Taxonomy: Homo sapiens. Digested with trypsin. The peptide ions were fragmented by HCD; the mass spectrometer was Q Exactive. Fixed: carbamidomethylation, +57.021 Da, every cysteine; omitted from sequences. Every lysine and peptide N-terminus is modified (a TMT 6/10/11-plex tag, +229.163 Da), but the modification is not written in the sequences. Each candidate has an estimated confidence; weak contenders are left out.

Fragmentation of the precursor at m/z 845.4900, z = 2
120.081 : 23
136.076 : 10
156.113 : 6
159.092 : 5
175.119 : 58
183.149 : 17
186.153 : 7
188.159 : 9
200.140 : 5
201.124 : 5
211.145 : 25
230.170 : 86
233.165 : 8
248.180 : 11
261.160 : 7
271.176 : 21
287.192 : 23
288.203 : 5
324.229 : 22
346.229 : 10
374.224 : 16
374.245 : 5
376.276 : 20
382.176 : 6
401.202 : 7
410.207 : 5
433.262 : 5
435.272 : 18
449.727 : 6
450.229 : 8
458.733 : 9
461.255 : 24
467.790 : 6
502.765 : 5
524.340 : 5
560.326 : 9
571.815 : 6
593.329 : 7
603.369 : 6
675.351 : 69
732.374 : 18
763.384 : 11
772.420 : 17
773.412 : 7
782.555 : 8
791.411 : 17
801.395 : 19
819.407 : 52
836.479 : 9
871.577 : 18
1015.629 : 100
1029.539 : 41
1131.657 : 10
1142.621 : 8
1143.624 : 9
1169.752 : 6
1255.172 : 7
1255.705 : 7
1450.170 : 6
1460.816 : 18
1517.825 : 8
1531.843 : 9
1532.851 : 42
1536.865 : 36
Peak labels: imm. F at 120.081 | y1 at 175.119 | internal-PL-CO at 183.149 | internal-PL at 211.145 | tag ion at 230.170 | internal-LF-CO at 233.165 | internal-LF at 261.160 | y2-NH3 at 271.176 | b1 at 287.192 | y2 at 288.203 | internal-PLL at 324.229 | a2 at 346.229 | b2 at 374.224 | internal-LLF at 374.245 | a3 at 433.262 | y3 at 435.272 | b3 at 461.255 | b4 at 560.326 | b5 at 675.351 | b6 at 732.374 | a7 at 791.411 | b7-H2O at 801.395 | b7 at 819.407 | precursor-H2O++ at 836.479 | y7 at 871.577 | y9 at 1015.629 | b9 at 1029.539 | b10 at 1142.621 | b10 isotope at 1143.624 | b11 at 1255.705
Peptide call: GSSVDGSPLLLFLR [very strong]
Calculated monoisotopic mass: 1688.9664 Da | Intensity explained: 69% | Bond coverage: 12 of 13 | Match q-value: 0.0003